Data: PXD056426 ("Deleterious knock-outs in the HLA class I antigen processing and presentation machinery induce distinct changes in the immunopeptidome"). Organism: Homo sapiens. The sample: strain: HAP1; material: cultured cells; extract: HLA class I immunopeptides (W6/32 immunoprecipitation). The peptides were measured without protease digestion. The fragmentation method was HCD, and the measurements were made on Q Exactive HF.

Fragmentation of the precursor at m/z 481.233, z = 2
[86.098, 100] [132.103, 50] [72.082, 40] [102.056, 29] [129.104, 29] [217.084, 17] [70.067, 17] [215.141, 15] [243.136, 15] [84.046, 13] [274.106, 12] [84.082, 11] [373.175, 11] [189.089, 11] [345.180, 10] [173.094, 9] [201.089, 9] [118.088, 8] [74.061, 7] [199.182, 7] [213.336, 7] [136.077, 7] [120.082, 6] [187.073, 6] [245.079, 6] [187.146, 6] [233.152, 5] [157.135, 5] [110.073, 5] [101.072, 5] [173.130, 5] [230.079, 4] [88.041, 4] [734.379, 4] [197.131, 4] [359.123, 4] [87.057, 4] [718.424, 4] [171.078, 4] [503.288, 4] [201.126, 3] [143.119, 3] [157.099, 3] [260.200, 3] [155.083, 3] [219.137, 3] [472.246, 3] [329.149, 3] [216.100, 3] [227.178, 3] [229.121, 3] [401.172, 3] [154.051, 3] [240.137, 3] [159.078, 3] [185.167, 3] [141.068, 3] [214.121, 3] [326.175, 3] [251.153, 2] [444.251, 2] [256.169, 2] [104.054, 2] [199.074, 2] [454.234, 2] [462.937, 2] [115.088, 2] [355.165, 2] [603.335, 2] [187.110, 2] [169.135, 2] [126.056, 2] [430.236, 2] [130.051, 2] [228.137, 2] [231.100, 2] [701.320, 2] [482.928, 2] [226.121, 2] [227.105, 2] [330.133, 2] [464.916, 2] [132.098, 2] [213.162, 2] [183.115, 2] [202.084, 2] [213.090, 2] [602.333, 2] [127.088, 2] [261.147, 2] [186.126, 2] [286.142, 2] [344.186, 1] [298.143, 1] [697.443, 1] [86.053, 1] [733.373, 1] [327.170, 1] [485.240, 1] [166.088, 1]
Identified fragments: immonium V 72.08, immonium E-H2O 84.05, immonium L/I 86.10, immonium N 87.06, immonium D 88.04, immonium E 102.06, internal GV-CO 129.10, y1 132.10, internal GV 157.10, internal EG-CO 159.08, internal VN-CO 186.13, internal EG 187.07, a2 189.09, b2-H2O 199.07, internal ND-CO 202.08, internal VN 214.12, b2 217.08, internal ND 230.08, y2-H2O 243.14, internal DE 245.08, internal GVV 256.17, y2 261.15, b3 274.11, internal EGV 286.14, internal VND 329.15, a4 345.18, b4-H2O 355.17, internal NDE 359.12, b4 373.18, a5 444.25, b5-H2O 454.23, b5 472.25, b7 701.32
Plausible peptides:
#1 SEGVVNDEL (99%)
Mods: none
Elemental formula: C39H64N10O18
Theoretical neutral mass: 960.4400 Da
Explained intensity: 62%
Backbone bonds with an ion: 6 of 8
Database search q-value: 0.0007
Neutral mass: 960.451 Da
Order not fixed by the main ion series: S1-E2, N6-D7